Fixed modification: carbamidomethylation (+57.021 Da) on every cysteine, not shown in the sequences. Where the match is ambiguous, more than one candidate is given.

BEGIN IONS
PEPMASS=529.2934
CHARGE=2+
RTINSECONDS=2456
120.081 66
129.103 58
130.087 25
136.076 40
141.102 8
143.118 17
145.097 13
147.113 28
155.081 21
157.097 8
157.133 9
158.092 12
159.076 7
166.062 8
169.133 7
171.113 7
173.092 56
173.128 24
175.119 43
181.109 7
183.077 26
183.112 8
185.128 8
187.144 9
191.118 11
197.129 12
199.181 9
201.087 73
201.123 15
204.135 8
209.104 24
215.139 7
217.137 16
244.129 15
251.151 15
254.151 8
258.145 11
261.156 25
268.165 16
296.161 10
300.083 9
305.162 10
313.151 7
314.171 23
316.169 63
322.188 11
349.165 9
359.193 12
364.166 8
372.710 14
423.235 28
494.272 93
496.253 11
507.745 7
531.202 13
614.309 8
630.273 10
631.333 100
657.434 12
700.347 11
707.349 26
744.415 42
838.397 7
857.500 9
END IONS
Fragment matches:
- 631.33: y5
- 494.27: y4
- 201.09: b2
- 120.08: F immonium
- 316.17: y5++
- 173.09: a2
- 175.12: y1
- 744.42: y6
- 423.24: y3
- 183.08: b2-H2O
- 209.10: HA internal
- 314.17: b3
- 143.12: GL-CO internal
- 251.15: LH internal
- 372.71: y6++
- 158.09: y1-NH3
- 322.19: y2
- 305.16: y2-NH3
- 296.16: b3-H2O
- 857.50: y7
- 614.31: y5-NH3
- 181.11: HA-CO internal
- 171.11: GL internal
Candidates:
- E(+14.02)GLLHATFR (90%)
Modifications: methylation on E1
Chemical formula: C48H76N14O13
Monoisotopic mass: 1056.5716 Da
Mass error: +0.6 ppm
Matched intensity: 57%
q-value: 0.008
Observed mass: 1056.572 Da
Stretches of unproven order: E1-G2

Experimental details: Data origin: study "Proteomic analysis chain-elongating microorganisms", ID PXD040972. Recorded for this sample: organism: Clostridium kluyveri-dominated enrichment culture; material: cell pellet; medium: mineral medium. Enzymatic digestion was performed using trypsin. Peptides were fragmented with HCD and the spectra were recorded on Q Exactive.